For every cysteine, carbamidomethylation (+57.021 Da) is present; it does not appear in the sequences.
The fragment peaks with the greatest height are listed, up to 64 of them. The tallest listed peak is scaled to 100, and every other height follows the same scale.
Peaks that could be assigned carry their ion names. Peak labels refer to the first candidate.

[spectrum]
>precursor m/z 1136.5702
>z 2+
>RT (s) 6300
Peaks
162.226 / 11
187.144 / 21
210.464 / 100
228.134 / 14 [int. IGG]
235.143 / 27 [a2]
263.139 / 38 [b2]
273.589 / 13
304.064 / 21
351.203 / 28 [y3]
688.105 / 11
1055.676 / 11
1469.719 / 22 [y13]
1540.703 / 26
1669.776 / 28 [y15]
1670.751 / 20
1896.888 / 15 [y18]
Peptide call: VYIGGIEADTTTEELESIFGK
Estimated confidence: strong
Other contenders: none found
Modifications: none; Chemical formula: C101H158N22O37; Explained intensity: 42%; Cleavages seen: 5 of 20; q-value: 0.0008; Species: Toxoplasma gondii; Residues whose order the peaks leave open: V1-Y2, G4-I6, E7-A8, D9-I18, F19-K21

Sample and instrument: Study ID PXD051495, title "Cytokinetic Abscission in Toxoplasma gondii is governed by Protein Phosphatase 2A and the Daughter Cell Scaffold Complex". Organism: Toxoplasma gondii. The study characterizes a predicted protein phosphatase 2A complex (PP2A-2) and Daughter Cell Scaffold proteins needed for cytokinetic abscission in Toxoplasma gondii tachyzoites. Co-immunoprecipitation of epitope-tagged PP2A-A2 (myc) and PP2A-C2 (Ty) from conditional knockdown strains, with the parental DiCre strain as control, was analysed by mass spectrometry to find interacting partners, in one biological replicate; the soluble input fraction was also analysed. The digest was prepared with trypsin. Tandem mass spectra were obtained on Q Exactive HF.